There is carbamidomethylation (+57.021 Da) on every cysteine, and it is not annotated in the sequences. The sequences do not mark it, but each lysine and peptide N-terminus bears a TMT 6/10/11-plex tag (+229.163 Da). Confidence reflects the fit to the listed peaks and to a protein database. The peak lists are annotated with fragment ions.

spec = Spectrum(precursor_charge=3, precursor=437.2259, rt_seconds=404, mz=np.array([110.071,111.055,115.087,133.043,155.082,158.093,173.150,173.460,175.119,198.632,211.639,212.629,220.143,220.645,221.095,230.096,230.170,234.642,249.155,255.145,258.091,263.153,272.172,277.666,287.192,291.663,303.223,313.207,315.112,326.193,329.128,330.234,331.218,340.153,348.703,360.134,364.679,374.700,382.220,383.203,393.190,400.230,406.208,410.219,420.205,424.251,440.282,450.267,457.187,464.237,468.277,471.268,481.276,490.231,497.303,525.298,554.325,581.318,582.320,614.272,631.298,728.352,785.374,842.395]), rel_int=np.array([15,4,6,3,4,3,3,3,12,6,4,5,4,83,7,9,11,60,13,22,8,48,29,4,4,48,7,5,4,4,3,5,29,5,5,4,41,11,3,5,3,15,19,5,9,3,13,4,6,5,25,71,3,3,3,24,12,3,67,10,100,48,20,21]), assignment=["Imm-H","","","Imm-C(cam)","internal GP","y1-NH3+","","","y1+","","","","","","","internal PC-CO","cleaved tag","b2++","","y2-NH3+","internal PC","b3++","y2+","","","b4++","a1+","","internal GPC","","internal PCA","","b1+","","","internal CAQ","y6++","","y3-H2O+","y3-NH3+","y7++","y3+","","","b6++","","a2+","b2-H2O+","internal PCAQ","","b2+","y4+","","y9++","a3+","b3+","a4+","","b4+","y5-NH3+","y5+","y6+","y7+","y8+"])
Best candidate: THGGPCAQPR - firm
Mass error: -0.1 ppm | Matched intensity: 79% | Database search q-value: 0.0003 | Protein match: Stabilizer of axonemal microtubules 3 (SAXO3, A0A1B0GTJ6) | Position in protein: 86-95 | Protein's organism: Homo sapiens

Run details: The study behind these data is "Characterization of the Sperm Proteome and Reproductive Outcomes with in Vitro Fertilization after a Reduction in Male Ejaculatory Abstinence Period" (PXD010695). The biological source of the sample is Homo sapiens. Conditions of this sample: material: sperm from semen; clinical group: normal. Protease: trypsin. The peptide ions were fragmented by HCD; the mass spectrometer was Orbitrap Fusion.